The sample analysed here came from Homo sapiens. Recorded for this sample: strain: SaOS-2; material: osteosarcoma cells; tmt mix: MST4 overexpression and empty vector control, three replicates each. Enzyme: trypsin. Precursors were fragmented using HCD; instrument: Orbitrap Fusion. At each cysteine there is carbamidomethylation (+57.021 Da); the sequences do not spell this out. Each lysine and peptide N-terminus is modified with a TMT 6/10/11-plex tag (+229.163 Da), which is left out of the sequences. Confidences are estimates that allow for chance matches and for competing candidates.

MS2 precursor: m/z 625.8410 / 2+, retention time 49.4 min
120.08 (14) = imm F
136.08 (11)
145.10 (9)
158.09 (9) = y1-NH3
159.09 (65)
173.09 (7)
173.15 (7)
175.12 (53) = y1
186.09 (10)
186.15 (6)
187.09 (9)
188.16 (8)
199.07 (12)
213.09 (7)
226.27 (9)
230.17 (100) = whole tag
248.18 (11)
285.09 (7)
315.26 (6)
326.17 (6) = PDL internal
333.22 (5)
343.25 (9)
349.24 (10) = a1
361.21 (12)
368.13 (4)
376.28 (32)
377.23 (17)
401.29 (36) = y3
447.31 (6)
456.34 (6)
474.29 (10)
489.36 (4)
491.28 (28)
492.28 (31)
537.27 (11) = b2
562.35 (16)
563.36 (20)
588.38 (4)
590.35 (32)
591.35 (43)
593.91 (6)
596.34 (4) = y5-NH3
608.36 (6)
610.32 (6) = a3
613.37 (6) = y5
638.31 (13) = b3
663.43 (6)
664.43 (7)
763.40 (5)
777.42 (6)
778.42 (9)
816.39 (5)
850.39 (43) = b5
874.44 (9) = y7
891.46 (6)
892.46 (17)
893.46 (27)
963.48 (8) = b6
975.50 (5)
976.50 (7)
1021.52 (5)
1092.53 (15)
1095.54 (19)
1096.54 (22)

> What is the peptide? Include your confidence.
FCTPDLLR [99%]

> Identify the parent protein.
Cilia- and flagella-associated protein 418 (CFAP418, Q96NL8), residues 16 to 23.

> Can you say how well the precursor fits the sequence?
By calculation the m/z is 625.8419, which means an error of -1.4 ppm.